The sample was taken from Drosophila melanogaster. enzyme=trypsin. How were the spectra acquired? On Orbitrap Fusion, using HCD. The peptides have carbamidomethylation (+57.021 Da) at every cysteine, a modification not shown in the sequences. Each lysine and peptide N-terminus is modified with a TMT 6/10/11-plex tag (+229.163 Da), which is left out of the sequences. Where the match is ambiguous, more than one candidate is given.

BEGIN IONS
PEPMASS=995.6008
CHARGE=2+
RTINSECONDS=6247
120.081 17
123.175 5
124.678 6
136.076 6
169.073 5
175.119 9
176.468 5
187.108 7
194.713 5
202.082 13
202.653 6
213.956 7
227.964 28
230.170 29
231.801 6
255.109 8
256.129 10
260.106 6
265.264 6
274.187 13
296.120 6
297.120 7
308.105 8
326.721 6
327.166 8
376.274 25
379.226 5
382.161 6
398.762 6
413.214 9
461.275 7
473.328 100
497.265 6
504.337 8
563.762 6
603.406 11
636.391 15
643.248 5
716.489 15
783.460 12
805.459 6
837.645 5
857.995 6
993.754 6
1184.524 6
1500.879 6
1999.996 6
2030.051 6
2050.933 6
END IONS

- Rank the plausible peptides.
  FLLLIDQLSVDQK (99%)

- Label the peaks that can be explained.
  immonium F (120.081); intact tag (230.170); y_1 (376.274); y_2 (504.337); b_3 (603.406); b_4 (716.489); y_5 (805.459); y_11 (1500.879)

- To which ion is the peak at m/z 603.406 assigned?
  The signal at m/z 603.406 corresponds to b_3, namely the first 3 residues (FLL), charge 1+.

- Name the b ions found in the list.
  b3 and b4.

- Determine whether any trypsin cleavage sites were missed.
  No.